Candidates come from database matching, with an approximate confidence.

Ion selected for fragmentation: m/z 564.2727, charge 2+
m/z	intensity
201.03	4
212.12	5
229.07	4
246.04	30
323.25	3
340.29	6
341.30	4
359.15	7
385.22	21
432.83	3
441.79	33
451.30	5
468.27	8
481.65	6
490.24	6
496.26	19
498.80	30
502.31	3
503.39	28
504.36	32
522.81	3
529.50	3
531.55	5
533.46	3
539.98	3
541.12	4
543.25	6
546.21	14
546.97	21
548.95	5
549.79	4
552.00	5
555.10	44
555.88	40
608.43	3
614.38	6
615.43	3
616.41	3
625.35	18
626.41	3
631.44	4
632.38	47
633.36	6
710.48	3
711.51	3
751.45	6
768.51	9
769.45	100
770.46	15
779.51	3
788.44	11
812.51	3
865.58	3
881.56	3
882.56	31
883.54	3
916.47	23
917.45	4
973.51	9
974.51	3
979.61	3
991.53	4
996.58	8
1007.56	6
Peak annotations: y2 at 212.12, b2-NH3 at 229.07, b2 at 246.04, y3-NH3 at 323.25, y3 at 340.29, b3 at 359.15, y6++ at 385.22, y7++ at 441.79, a4 at 468.27, b4 at 496.26, y8++ at 498.80, y4 at 503.39, parent-H2O++ at 555.10, y5-H2O at 614.38, b5 at 625.35, b5 13C at 626.41, y5 at 632.38, y5 13C at 633.36, y6-H2O at 751.45, y6 at 769.45, y6 13C at 770.46, b6 at 788.44, y7-NH3 at 865.58, y7 at 882.56, y7 13C at 883.54, b7 at 916.47, b7 13C at 917.45, b8 at 973.51, b8 13C at 974.51, y8-NH3 at 979.61, y8 at 996.58
Potential peptides: {"MNIHEYQGK[+8.0142]": "secure, 99%"}
Modifications: a heavy SILAC label on K9
Explained intensity: 70%
Source protein: Succinate--CoA ligase [ADP-forming] subunit beta (sucC, A6QGE5)
Neutral mass: 1126.531 Da

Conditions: Organism: Staphylococcus aureus subsp. aureus str. Newman. Proteins were cut into peptides with trypsin. How were the ions fragmented? By CID. Fragment m/z values are accurate only to about 0.5.